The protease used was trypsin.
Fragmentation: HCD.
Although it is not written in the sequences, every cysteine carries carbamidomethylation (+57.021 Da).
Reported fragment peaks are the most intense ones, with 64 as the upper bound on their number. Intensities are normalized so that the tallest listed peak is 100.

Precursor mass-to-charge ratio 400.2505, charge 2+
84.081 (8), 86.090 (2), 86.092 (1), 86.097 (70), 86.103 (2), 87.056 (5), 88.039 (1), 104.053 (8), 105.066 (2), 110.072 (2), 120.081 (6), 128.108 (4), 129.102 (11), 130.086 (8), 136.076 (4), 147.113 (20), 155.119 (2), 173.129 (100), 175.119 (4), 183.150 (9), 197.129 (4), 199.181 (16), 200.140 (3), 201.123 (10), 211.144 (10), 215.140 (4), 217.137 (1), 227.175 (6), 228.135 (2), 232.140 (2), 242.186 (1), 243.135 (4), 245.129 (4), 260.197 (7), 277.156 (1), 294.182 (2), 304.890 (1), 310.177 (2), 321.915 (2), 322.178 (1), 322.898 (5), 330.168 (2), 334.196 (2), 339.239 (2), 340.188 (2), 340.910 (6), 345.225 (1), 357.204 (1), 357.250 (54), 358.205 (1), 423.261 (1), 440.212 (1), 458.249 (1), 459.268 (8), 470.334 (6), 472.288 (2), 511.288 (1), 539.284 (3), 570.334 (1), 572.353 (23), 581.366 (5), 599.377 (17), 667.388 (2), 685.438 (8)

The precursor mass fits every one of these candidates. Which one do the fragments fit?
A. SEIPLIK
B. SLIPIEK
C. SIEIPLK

C, that is, SIEIPLK. b and y ions that find a matching peak: 4 for A, 3 for B and 7 for C.

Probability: 0.95
Peaks accounted for: 147.113: y1 | 260.197: y2 | 357.250: y3 | 470.334: y4 | 599.377: y5 | 201.123: b2 | 330.168: b3 | 129.102: y1-H2O | 130.086: y1-NH3 | 242.186: y2-H2O | 339.239: y3-H2O | 581.366: y5-H2O | 173.129: a2 | 183.150: internal-IP-CO | 211.144: internal-IP | 215.140: internal-IE-CO | 243.135: internal-IE | 322.178: internal-EIP-H2O | 340.188: internal-EIP | 84.081: imm(K-NH3) | 86.097: imm(L/I)